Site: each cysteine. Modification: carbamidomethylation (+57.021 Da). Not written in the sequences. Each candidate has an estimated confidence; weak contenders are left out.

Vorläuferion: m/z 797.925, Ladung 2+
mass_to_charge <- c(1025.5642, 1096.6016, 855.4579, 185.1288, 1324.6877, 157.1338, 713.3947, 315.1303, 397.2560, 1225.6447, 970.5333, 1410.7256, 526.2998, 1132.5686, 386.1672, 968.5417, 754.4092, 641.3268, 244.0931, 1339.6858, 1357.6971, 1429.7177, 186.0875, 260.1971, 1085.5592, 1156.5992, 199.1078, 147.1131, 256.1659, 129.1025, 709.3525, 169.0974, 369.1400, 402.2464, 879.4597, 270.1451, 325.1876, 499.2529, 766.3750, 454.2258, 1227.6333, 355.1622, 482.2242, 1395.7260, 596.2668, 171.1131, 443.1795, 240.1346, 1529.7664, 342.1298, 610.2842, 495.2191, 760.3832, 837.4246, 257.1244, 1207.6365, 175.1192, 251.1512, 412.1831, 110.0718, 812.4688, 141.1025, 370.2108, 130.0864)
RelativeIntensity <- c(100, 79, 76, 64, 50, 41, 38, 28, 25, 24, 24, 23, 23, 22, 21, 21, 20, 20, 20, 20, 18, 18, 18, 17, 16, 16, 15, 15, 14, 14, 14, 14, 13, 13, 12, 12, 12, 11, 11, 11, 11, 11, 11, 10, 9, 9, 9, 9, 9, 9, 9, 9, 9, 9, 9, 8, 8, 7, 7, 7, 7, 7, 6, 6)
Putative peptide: IAANEAGITLDEHLK
Confidence: 0.99
Modifications: none
Monoisotopic mass: 1593.8362 Da
Explained intensity: 63%
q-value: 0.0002
Protein: Large ribosomal subunit protein uL10 (rplJ, A0ABY3Z5P5)
Order not fixed by the main ion series: I1-A2
Annotated peaks:
110.0718: immonium H
129.1025: y1-H2O
130.0864: y1-NH3
147.1131: y1
157.1338: a2
171.1131: int. GI
185.1288: b2
186.0875: int. AN
244.0931: int. NE
251.1512: int. HL
256.1659: b3
257.1244: int. AAN
260.1971: y2
315.1303: int. ANE
370.2108: b4
386.1672: int. AANE
397.2560: y3
482.2242: b5-NH3
495.2191: int. LDEH
499.2529: b5
526.2998: y4
610.2842: b7-NH3
641.3268: y5
754.4092: y6
855.4579: y7
968.5417: y8
1025.5642: y9
1096.6016: y10
1207.6365: y11-H2O
1225.6447: y11
1339.6858: y12
1410.7256: y13

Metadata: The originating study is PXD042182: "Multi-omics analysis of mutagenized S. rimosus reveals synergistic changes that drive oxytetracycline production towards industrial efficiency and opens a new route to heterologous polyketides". Organism of origin: Streptomyces rimosus subsp. rimosus. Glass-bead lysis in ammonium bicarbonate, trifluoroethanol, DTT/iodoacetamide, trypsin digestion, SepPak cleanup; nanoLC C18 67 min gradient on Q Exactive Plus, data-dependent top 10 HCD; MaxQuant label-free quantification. Conditions of this sample: material: cells. Digestion was done with trypsin. Fragments with a clear isotope pattern were recalculated as singly charged ions.